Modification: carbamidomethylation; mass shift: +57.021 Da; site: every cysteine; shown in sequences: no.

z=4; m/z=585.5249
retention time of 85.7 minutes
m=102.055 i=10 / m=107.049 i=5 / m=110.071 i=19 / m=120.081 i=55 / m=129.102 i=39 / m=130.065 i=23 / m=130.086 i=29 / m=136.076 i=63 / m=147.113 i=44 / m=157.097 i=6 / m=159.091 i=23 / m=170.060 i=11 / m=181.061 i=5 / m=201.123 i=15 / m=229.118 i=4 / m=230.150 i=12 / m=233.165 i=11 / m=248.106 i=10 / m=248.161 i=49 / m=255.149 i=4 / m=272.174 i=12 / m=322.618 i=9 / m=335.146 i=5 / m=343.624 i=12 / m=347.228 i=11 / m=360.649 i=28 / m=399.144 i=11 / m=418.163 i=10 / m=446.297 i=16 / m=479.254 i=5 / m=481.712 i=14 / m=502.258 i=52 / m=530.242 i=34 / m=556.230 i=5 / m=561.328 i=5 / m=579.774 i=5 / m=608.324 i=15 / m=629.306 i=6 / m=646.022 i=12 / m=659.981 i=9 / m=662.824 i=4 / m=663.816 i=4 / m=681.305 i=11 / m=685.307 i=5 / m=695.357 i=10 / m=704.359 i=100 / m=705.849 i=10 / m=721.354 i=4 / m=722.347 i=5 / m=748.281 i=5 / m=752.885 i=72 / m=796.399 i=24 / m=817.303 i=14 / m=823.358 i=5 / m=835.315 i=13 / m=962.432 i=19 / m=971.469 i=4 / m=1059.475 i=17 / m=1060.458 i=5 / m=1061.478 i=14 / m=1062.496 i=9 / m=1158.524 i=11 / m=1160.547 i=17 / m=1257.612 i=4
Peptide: NM(ox)HWYSPPERTESFDVVTK
Estimated probability: 0.99
Mods: oxidation on M2
Elemental formula: C104H151N27O33S
Monoisotopic mass: 2338.0688 Da
Precursor error: +0.7 ppm
Protein: Claudin domain-containing protein 1 (CLDND1, Q9NY35)
Position in protein: 87-105
Assigned peaks:
147.113: y1+
248.161: y2+
347.228: y3+
446.297: y4+
561.328: y5+
704.359: y12++
752.885: y13++
502.258: y13+++
796.399: y14++
399.144: b3+
748.281: b5+
835.315: b6+
418.163: b6++
129.102: y1-H2O+
130.086: y1-NH3+
230.150: y2-H2O+
695.357: y12-H2O++
335.146: b3-CH4SO+
817.303: b6-H2O+
201.123: internal VT
102.055: immonium E
110.071: immonium H
120.081: immonium F
136.076: immonium Y
159.091: immonium W

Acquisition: The sample was obtained from Homo sapiens. Sample conditions: method: Q Exactive, LC-MS/MS. The protease used was trypsin. Method used for fragmentation: HCD.